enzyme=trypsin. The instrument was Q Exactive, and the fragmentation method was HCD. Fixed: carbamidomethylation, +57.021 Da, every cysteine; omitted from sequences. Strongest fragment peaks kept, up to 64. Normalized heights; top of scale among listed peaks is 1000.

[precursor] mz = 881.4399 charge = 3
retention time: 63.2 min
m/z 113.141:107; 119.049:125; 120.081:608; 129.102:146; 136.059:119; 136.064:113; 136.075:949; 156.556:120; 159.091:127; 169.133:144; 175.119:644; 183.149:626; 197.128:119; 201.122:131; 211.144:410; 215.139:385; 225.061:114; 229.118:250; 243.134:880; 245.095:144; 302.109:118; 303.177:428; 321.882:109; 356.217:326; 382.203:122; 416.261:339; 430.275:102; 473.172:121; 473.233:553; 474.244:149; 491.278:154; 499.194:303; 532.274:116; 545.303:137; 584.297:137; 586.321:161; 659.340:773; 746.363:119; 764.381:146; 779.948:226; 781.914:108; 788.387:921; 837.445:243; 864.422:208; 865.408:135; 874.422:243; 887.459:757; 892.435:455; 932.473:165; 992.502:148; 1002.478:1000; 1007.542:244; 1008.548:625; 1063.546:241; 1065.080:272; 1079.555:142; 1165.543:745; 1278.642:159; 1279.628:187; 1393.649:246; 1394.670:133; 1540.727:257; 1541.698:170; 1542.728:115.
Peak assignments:
175.12 y1 +R
303.18 y2 +Q
416.26 y3 +I
545.30 y4 +E
659.34 y5 +N
788.39 y6 +E
887.46 y7 +V
1002.48 y8 +D
1165.54 y9 +Y
1278.64 y10 +L
1393.65 y11 +D
1540.73 y12 +F
243.13 b2 +LE
356.22 b3 +L
764.38 b7
892.44 b8 +Q
746.36 b7-H2O
874.42 b8-H2O
215.14 a2
183.15 PI-CO internal
201.12 DL-CO internal
211.14 PI internal
229.12 DL internal
586.32 PIFDL internal
120.08 Imm-F
136.08 Imm-Y
Rank 1: LELYTGSQPIFDLYDVENEIQR [99%]
Molecular formula: C119H180N28O40
Theoretical neutral mass: 2641.2912 Da
Mass error: +2.5 ppm
Cleavages seen: 16 of 21
Observed mass: 2641.298 Da
Residues whose order the peaks leave open: L1-E2, Y4-S7, P9-I10